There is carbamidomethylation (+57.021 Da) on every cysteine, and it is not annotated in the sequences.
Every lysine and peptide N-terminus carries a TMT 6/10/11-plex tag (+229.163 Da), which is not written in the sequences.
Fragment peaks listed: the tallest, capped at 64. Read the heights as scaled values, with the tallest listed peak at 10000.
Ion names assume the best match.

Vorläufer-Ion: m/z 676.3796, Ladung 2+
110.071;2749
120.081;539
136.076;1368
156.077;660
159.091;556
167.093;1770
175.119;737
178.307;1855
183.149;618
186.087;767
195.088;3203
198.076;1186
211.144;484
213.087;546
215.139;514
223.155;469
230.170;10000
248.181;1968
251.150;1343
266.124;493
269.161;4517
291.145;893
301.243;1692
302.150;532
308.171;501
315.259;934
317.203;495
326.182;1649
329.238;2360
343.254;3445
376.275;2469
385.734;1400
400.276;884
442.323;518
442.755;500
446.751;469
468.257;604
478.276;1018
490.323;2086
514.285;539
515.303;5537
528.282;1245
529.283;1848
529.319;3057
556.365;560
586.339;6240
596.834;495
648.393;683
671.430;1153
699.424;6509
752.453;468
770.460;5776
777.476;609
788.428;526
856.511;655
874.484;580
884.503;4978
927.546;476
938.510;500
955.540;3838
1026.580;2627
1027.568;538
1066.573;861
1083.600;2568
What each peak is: 269.161 is y2 +HL, 326.182 is y3 +G, 468.257 is y5 +AA, 329.238 is b1 +V, 400.276 is b2 +A, 515.303 is b3 +D, 586.339 is b4 +A, 699.424 is b5 +L, 770.460 is b6 +A, 884.503 is b7 +N, 955.540 is b8 +A, 1026.580 is b9 +A, 1083.600 is b10 +G, 251.150 is y2-H2O, 308.171 is y3-H2O, 752.453 is b6-H2O, 938.510 is b8-NH3, 1066.573 is b10-NH3, 301.243 is a1, 671.430 is a5, 856.511 is a7, 927.546 is a8, 167.093 is int. GH-CO, 186.087 is int. AN, 195.088 is int. GH, 266.124 is int. AGH, 110.071 is immonium H, 230.170 is cleaved tag
Candidates: {"VADALANAAGHL": 0.99}
Mods: only the fixed ones; Chemical formula: C56[13C]4H99N16[15N]O18; Monoisotopic mass: 1350.7459 Da; Mass error: -0.9 ppm; Matched intensity: 67%; Backbone bonds with an ion: 10 of 11; Termini: one end was not made by the enzyme; Residues whose order the peaks leave open: H11-L12

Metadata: Origin (species): Mus musculus. The sample: material: jejunal tissue. Digestion enzyme: trypsin. Instrument: Orbitrap Fusion Lumos, HCD.